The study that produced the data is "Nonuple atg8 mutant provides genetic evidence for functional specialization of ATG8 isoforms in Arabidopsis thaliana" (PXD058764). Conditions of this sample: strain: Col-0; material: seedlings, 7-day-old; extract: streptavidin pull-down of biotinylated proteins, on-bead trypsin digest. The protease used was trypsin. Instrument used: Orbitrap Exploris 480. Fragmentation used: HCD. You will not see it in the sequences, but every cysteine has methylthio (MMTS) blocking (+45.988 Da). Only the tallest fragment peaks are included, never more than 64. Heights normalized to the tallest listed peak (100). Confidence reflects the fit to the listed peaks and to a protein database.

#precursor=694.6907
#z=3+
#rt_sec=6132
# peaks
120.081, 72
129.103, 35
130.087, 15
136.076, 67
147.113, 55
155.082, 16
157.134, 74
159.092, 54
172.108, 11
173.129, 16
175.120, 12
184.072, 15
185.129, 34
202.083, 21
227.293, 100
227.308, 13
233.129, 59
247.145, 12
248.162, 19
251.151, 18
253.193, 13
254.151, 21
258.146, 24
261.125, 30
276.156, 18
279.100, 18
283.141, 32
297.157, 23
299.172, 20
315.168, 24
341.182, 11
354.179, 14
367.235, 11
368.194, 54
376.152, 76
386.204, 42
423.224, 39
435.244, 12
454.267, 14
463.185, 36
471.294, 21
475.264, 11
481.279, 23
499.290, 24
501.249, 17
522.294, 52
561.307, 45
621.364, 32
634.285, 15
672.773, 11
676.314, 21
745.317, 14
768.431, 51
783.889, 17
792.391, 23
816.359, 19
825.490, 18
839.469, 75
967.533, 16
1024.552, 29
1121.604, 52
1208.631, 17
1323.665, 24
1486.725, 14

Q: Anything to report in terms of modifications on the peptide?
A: None to report.

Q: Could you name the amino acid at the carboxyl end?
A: Lysine, K.

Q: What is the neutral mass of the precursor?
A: (m/z − 1.00728) × 3 = 2081.050 Da.

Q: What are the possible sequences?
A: ALNSLPYDSPGQAFVVFEK
ID confidence: almost certain

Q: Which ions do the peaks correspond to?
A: imm F 120.081; y(1)-H2O 129.103; y(1)-NH3 130.087; imm Y 136.076; y(1) 147.113; internal-PG 155.082; a(2) 157.134; internal-NS-H2O 184.072; b(2) 185.129; internal-NS 202.083; internal-PY-CO 233.129; internal-FV 247.145; y(2)-H2O 258.146; internal-PY 261.125; y(2) 276.156; internal-YD 279.100; internal-PGQ 283.141; internal-LNS-H2O 297.157; b(3) 299.172; internal-LNS 315.168; internal-PGQA 354.179; b(4)-H2O 368.194; internal-PYD 376.152; b(4) 386.204; y(3) 423.224; internal-PYDS 463.185; a(5) 471.294; y(8)-H2O++ 475.264; b(5)-H2O 481.279; b(5) 499.290; internal-PGQAF 501.249; y(4) 522.294; y(10)++ 561.307; y(5) 621.364; y(6) 768.431; y(14)++ 792.391; y(7) 839.469; y(8) 967.533; y(9) 1024.552; y(10) 1121.604; y(11) 1208.631; y(12) 1323.665; y(13) 1486.725